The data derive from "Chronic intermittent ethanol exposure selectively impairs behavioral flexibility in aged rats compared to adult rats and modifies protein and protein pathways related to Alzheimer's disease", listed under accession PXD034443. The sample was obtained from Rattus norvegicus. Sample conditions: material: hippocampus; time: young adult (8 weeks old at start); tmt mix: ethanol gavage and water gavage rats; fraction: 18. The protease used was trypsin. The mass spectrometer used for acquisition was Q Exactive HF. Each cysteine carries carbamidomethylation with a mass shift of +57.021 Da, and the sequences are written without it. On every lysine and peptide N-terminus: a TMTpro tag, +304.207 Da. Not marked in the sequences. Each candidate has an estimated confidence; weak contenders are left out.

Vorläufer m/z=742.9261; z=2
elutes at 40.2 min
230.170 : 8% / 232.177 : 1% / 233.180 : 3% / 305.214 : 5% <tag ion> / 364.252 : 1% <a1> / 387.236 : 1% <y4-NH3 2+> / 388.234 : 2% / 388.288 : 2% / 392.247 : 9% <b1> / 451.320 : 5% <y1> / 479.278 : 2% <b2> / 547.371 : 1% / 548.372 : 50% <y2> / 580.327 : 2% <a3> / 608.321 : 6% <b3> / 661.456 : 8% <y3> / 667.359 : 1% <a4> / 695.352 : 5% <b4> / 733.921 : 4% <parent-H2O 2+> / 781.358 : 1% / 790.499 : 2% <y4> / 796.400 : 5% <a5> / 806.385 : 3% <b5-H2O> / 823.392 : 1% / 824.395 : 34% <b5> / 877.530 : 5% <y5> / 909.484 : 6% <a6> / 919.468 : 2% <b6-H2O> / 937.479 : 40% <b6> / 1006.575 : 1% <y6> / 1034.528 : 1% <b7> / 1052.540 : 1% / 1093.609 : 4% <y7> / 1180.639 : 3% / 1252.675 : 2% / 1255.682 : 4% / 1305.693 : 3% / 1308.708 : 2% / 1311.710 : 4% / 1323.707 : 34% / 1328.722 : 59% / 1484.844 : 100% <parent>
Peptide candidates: {"SSESELPK": "very high, 99%"}
Precursor error: -0.2 ppm; Backbone bonds with an ion: 7 of 7